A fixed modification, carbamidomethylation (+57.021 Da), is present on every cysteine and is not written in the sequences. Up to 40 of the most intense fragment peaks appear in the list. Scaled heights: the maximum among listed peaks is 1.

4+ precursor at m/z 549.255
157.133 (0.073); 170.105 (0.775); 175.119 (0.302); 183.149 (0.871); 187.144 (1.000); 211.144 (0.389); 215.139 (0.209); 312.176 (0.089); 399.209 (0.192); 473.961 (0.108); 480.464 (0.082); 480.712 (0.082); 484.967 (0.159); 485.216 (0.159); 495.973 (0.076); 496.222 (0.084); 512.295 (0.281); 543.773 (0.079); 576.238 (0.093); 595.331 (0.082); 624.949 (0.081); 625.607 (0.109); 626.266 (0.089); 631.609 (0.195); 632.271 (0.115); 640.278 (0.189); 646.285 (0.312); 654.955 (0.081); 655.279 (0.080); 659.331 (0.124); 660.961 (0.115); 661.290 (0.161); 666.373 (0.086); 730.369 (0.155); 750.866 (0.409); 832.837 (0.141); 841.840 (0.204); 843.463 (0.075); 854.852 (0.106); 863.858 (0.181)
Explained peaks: {"y1 +R": 175.119, "y2 +H": 312.176, "y3 +S": 399.209, "y4 +L": 512.295, "y5 +M[+15.9949]": 659.331, "y6 +A": 730.369, "y7 +I": 843.463, "b2 +TL": 215.139, "y5-CH4SO": 595.331, "y6-CH4SO": 666.373, "a2": 187.144, "internal M[+15.9949]LSH": 485.216}
First choice: TLPLTGSTFHDQIAM[+15.9949]LSHR and an iron(III) ion in place of three protons (+52.911 Da), position not fixed by the fragments - uncertain
Observed mass: 2192.991 Da

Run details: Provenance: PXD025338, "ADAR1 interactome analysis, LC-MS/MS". Taxonomy: Homo sapiens. Transduced HEK-293T cells lysed in 1% NP-40; anti-FLAG or anti-MYC immunoprecipitation, urea wash and 8 M urea elution; LC-MS/MS on Q Exactive, searched as human isoforms database. Recorded for this sample: strain: HEK-293T; material: cells. Protease used: trypsin. Precursors were fragmented using HCD; instrument: Q Exactive.